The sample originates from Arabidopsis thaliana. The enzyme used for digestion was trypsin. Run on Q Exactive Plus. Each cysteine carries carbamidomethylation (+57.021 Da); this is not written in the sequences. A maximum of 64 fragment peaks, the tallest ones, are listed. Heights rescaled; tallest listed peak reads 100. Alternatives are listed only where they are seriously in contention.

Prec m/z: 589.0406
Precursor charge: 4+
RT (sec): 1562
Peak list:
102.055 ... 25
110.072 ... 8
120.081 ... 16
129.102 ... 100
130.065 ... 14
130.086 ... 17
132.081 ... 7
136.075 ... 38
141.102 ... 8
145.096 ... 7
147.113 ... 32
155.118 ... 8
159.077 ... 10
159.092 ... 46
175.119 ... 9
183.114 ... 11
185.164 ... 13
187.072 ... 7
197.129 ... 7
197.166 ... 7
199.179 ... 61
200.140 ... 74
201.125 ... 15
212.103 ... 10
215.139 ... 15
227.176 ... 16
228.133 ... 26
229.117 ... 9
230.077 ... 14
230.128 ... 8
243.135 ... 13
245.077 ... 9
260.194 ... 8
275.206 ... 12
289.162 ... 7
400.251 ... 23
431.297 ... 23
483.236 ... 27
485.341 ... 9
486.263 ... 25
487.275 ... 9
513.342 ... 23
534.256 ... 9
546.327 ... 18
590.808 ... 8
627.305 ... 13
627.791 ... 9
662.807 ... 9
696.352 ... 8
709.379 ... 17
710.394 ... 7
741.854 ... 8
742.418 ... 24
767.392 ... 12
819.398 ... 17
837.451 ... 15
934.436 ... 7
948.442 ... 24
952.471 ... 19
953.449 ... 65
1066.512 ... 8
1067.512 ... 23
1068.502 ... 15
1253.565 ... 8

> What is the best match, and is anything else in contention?
KLSAIGGDEGTAWDDGAYDGVKK (99%)

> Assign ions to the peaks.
[(102.055, "Imm-E"), (129.102, "y1-H2O"), (130.086, "y1-NH3"), (136.075, "Imm-Y"), (147.113, "y1"), (159.092, "Imm-W"), (228.133, "int IGG"), (230.077, "int GGD"), (275.206, "y2"), (400.251, "b4"), (431.297, "y4"), (513.342, "b5"), (534.256, "y10++"), (546.327, "y5"), (627.305, "y11++"), (662.807, "y12++"), (709.379, "y6"), (741.854, "y14++"), (742.418, "b8"), (837.451, "y8"), (952.471, "y9"), (1067.512, "y10"), (1253.565, "y11")]

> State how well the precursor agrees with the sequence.
The calculated m/z comes out at 589.0381, for an error of +4.2 ppm.

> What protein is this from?
Jacalin-related lectin 33 (JAL33, O04311), residues 156 to 178; number of other genes with the same peptide: 4.

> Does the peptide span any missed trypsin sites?
Count: 2. Location: after K1 and K22.